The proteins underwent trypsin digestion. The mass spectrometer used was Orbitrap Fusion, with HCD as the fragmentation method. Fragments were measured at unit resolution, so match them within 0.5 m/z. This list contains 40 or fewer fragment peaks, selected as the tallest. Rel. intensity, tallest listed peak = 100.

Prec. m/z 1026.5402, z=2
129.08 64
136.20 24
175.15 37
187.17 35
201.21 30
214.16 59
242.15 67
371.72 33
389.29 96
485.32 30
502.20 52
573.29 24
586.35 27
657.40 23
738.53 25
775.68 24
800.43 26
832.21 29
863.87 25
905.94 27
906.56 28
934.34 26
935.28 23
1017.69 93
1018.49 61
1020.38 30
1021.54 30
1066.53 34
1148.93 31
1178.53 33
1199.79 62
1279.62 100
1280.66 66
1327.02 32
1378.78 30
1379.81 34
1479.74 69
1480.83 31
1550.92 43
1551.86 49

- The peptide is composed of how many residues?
  Residue count: 17.

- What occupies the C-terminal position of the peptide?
  Arginine, i.e. R.

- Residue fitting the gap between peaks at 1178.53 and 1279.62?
  The gap amounts to 101.09; the matching residue is threonine (T) at residue mass 101.05.

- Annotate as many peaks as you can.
  175.15 (y1 +R); 1178.53 (y9); 1279.62 (y10 +T); 1378.78 (y11 +V); 1479.74 (y12 +T); 1550.92 (y13 +A); 775.68 (y13(2+)); 832.21 (y14(2+) +I); 905.94 (y15(2+) +F); 242.15 (b2 +QL); 389.29 (b3 +F); 502.20 (b4 +I); 573.29 (b5 +A); 485.32 (b4-NH3); 657.40 (b6-NH3); 214.16 (a2); 1017.69 (prec-H2O(2+)); 1280.66 (y10 isotope); 1480.83 (y12 isotope); 1551.86 (y13 isotope)

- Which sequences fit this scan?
  * QLFIATVTETEKQWTTR, high

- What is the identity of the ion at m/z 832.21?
  m/z 832.21 is due to y14(2+), that is, the last 14 residues (IATVTETEKQWTTR), charge 2+.

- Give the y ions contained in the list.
  y1, y9, y10, y11, y12, y13, y14 and y15.

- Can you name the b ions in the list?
  b2, b3, b4 and b5.